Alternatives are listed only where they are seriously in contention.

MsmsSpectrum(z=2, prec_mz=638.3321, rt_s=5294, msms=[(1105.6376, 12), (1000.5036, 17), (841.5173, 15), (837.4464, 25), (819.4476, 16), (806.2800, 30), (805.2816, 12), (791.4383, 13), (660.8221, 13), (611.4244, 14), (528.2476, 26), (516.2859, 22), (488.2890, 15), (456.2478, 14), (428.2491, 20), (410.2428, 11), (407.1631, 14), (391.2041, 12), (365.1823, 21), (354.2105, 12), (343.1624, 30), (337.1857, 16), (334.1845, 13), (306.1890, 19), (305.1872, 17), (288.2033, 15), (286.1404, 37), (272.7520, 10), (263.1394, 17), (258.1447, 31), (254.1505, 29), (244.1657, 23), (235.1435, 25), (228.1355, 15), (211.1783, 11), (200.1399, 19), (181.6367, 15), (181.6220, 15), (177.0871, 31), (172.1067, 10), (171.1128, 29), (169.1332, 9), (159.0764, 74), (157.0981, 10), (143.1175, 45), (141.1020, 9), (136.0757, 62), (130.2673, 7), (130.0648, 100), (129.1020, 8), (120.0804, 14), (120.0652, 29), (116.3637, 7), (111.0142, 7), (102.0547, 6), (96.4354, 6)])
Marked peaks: [(120.0652, "y1+ +T"), (177.0871, "y2+ +G"), (171.1128, "b2+ +GL"), (286.1404, "b3+ +D"), (343.1624, "b4+ +G"), (456.2478, "b5+ +I"), (837.4464, "b9+"), (1000.5036, "b10+ +Y"), (102.0547, "y1-H2O+"), (159.0764, "y2-H2O+"), (819.4476, "b9-H2O+"), (143.1175, "a2+"), (258.1447, "a3+"), (428.2491, "a5+"), (254.1505, "int GPV"), (136.0757, "immonium Y")]
Peptide candidates: {"GLDGIQGPVYVGT": 0.99}
PTMs: none
Formula: C57H90N14O19
Precursor mass error: -0.8 ppm
Matched intensity: 43%
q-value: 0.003
Observed mass: 1274.650 Da
Order not fixed by the main ion series: G1-L2, Q6-V9

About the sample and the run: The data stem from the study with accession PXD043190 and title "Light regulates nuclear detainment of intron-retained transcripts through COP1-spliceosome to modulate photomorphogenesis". The analysed material came from Arabidopsis thaliana. Proteins were subjected to digestion with trypsin. Measured on Orbitrap Fusion (HCD).